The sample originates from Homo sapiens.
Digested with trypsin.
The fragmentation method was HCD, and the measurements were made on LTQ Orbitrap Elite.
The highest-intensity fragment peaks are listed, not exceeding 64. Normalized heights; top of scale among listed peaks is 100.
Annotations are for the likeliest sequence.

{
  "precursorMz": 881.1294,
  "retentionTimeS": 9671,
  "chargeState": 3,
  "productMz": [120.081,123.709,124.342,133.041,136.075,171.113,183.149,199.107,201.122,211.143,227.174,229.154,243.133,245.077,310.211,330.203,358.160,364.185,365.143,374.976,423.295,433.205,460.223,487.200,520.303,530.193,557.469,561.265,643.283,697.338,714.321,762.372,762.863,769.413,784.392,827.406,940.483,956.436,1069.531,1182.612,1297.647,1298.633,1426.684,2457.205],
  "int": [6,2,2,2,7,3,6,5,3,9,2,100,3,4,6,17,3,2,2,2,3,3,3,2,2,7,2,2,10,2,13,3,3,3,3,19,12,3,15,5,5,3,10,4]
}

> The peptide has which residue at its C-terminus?
Leucine or isoleucine, symbol L/I.

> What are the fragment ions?
229.154 [y_2], 330.203 [y_3], 530.193 [b_4], 643.283 [b_5], 714.321 [b_6], 827.406 [b_7], 940.483 [b_8], 1069.531 [b_9], 1182.612 [b_10], 1297.647 [b_11], 1426.684 [b_12], 762.372 [b_13^2], 211.143 [y_2-H2O], 171.113 [TP-CO internal], 199.107 [TP internal], 201.122 [VT internal], 227.174 [LL internal], 243.133 [LE internal], 245.077 [DE internal], 310.211 [PLV internal], 358.160 [ELD internal], 364.185 [YVT internal], 365.143 [NSY internal], 423.295 [PLVL internal], 487.200 [ELDE internal], 136.075 [imm(Y)]

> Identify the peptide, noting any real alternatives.
YNHDIALLELDEPLVLNSYVTPI
Assignment confidence: secure, 99%

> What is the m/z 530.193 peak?
The signal at m/z 530.193 corresponds to b_4, namely the first 4 residues (YNHD), charge 1+.

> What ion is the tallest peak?
Ion y_2 is the peak at m/z 229.154: the last 2 residues (PI), charge 1+.

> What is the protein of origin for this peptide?
Coagulation factor IX (F9, P00740), residues 312 to 334.

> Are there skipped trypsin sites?
No.